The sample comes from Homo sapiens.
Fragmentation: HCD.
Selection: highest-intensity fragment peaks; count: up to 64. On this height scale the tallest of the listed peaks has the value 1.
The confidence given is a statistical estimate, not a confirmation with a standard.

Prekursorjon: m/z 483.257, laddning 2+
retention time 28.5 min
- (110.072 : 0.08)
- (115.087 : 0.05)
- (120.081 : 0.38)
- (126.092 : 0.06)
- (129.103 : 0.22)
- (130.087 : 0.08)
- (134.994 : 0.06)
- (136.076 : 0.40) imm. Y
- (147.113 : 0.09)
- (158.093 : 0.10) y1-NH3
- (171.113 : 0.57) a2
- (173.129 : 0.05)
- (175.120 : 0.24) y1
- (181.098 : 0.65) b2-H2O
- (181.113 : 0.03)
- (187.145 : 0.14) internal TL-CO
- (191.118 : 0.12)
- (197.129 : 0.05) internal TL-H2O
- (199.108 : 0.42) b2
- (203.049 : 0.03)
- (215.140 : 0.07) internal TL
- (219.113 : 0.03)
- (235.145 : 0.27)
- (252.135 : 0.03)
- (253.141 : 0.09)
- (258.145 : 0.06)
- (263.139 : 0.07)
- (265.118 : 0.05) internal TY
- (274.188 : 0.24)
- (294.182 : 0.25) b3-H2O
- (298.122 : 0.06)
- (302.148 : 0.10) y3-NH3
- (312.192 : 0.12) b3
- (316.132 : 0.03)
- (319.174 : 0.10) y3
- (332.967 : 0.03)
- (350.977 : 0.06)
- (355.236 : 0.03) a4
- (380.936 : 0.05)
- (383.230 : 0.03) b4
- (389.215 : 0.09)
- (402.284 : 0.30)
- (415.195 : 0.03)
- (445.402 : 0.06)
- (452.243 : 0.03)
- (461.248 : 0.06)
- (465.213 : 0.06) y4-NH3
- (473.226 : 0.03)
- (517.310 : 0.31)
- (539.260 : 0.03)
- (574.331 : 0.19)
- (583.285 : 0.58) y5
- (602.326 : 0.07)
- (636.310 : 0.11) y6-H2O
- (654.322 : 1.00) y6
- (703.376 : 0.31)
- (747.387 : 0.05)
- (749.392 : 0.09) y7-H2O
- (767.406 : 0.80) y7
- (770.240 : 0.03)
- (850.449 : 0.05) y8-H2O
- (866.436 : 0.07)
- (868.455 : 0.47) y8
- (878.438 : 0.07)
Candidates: {"PTLATYSGR": 0.99}
PTMs: none | Cleavages seen: 6 of 8 | Protein match: BCL-6 corepressor (BCOR, Q6W2J9) | Protein's organism: Homo sapiens | Measured neutral mass: 964.499 Da